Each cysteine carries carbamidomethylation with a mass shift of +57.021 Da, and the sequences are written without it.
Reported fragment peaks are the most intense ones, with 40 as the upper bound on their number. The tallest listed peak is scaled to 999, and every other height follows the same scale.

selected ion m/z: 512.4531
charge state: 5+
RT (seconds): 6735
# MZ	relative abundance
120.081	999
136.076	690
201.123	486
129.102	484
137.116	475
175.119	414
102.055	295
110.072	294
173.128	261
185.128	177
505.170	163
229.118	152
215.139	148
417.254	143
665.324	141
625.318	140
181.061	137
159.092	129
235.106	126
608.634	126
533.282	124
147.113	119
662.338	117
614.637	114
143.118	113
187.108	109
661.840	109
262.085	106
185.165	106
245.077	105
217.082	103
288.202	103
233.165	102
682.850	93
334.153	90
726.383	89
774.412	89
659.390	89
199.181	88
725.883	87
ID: (carb)-SMQDLVEDFKKKYEDEINKR
Assignment confidence: 90%
Formula: C110H176N30O38S; Calculated mass: 2557.2483 Da; Mass error: -7.5 ppm; Share of listed intensity explained: 37%; Bond coverage: 6 of 19; Organism: Homo sapiens; Neutral mass: 2557.229 Da
Labelled peaks:
ion	m/z
Imm-E	102.055
Imm-F	120.081
Imm-Y	136.076
y1	175.119
b2	262.085
y3	417.254
b4	505.170
y5	659.390
y6	774.412

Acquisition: Material from Homo sapiens was analysed. Experimental condition: material: breast tumour tissue (FFPE) spiked with super-SILAC mix. The digesting enzyme was trypsin. Peptides were fragmented with HCD.